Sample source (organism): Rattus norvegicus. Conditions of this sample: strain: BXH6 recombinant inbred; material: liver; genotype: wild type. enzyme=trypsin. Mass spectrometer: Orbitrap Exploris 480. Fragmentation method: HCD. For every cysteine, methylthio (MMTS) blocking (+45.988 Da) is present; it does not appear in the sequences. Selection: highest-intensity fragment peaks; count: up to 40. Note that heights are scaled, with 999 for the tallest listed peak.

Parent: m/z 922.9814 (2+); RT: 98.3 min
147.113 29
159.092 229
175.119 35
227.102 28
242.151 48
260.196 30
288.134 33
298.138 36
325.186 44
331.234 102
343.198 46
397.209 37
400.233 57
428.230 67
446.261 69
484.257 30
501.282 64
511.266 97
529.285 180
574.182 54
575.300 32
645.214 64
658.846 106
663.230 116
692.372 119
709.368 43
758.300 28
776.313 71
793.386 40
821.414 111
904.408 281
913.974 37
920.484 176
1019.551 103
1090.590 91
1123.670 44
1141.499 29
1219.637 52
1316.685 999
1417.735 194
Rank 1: AGLWTPEAVVEYPSAVR, very strong
Modifications: none | Formula: C85H129N21O25 | Theoretical neutral mass: 1843.9468 Da | Precursor mass error: +0.8 ppm | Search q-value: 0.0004 | Protein's organism: Rattus norvegicus | Observed mass: 1843.948 Da | Order taken from the database: A1-L3, Y12-V16
Explained peaks:
- 159.09: immonium W
- 175.12: y1
- 227.10: internal PE
- 242.15: b3
- 288.13: internal WT
- 298.14: internal PEA
- 397.21: internal PEAV
- 400.23: a4
- 428.23: b4
- 511.27: b5-18
- 658.85: y12^2
- 692.37: y6
- 709.37: y13^2
- 821.41: y7
- 913.97: precursor-18^2
- 920.48: y8
- 1019.55: y9
- 1090.59: y10
- 1219.64: y11
- 1316.69: y12
- 1417.74: y13